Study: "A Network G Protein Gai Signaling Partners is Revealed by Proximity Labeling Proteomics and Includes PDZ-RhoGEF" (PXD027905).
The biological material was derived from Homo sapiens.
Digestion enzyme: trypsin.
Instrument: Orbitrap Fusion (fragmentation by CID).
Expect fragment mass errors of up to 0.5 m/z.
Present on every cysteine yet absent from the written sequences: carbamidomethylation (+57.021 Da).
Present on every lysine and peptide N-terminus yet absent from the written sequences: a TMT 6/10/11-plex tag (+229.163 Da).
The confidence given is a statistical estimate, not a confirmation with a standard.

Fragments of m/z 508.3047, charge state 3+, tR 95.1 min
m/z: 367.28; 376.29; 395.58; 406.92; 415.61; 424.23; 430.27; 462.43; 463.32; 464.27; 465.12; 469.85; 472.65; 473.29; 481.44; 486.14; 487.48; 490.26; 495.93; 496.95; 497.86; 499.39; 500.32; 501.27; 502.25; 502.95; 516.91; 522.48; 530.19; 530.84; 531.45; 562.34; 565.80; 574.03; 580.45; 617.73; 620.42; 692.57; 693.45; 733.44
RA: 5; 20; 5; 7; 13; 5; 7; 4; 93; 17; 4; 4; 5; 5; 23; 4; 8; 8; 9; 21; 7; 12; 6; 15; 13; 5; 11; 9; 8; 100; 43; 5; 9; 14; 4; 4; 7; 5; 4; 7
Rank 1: YQVINNVSK
How sure: 0.99
PTMs: only the fixed ones
Elemental formula: C63[13C]8H117N15[15N]2O19
Theoretical neutral mass: 1521.8921 Da
Intensity explained: 49%
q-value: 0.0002
From protein: Anoctamin-6 (ANO6, Q4KMQ2)
Organism: Homo sapiens
Neutral mass: 1521.892 Da
Residues the ladder does not order: Y1-V3
Peak identities:
m/z 530.84: b_7(2+)
m/z 463.32: y_2
m/z 481.44: b_6(2+)
m/z 376.29: y_1
m/z 464.27: y_2 13C
m/z 733.44: b_4
m/z 620.42: b_3
m/z 562.34: y_3